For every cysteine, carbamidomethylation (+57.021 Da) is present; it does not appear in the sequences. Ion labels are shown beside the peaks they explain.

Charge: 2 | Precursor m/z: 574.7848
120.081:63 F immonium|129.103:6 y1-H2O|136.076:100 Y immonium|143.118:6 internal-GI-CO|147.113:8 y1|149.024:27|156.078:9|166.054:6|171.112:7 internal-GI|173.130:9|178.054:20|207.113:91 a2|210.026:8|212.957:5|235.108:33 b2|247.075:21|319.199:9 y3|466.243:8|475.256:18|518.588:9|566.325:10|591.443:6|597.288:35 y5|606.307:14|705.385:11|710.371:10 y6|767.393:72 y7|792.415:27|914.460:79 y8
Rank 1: AYFGIYDTAK - confident
Modifications: none | Formula: C55H77N11O16 | Theoretical neutral mass: 1147.5550 Da | Explained intensity: 71% | Bonds covered: 6 of 9 | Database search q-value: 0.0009 | From protein: ADP/ATP translocase 2 (SLC25A5, P05141) | Position in protein: 190-199 | Taxon: Homo sapiens | Precursor neutral mass: 1147.555 Da | Termini: one end was not made by the enzyme

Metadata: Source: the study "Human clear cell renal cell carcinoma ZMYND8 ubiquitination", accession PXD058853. Biological source: Homo sapiens. Recorded for this sample: strain: HEK293T; material: cell lysate immunoprecipitate; genotype: overexpression of tagged ZMYND8, ubiquitin and SPOP. Enzymatic digestion was performed using trypsin. Acquisition instrument: LTQ Orbitrap Elite. Note that fragments of known charge are reported as if singly charged.